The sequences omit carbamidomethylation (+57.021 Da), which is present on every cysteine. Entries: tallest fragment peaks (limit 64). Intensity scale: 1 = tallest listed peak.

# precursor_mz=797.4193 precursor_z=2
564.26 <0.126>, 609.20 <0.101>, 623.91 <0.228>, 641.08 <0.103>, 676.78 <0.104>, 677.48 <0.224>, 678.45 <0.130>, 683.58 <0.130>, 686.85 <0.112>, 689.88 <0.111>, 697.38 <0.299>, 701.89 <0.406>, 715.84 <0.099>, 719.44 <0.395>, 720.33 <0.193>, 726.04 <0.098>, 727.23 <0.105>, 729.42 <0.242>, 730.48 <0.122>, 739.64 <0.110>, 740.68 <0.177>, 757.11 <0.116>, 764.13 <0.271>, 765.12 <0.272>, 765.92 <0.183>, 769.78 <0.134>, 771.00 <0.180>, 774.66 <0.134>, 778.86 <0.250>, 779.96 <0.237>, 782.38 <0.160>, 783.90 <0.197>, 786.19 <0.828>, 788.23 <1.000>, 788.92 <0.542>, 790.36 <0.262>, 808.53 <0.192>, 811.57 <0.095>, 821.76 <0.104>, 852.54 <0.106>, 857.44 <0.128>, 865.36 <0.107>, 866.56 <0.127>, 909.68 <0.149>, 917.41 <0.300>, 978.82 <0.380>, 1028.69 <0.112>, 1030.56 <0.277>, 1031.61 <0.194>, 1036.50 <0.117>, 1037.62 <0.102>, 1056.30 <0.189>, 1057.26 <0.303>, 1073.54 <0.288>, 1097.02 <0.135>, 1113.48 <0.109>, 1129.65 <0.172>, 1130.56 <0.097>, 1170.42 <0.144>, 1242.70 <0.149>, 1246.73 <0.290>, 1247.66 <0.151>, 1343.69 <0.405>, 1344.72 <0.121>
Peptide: LHTIVIMGPSDEGPK, 0.99
PTMs: none; Protein's organism: Ceratopteris richardii
Assignments: b(5) at 564.26 | b(6) at 677.48 | b(6) isotope at 678.45 | y(7) at 729.42 | y(7) isotope at 730.48 | parent-H2O++ at 788.23 | b(7) at 808.53 | y(9) at 917.41 | y(10) at 1030.56 | y(11) at 1129.65 | y(11) isotope at 1130.56 | y(12) at 1242.70 | y(13) at 1343.69 | y(13) isotope at 1344.72

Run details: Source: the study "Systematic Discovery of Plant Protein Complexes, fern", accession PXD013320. Organism: Ceratopteris richardii. Sample conditions: run type: fraction series; material: frond extract; extract: native extract, size exclusion chromatography. Proteolytic enzyme: trypsin. Spectra from Orbitrap Fusion. Fragment tolerance: 0.5 m/z.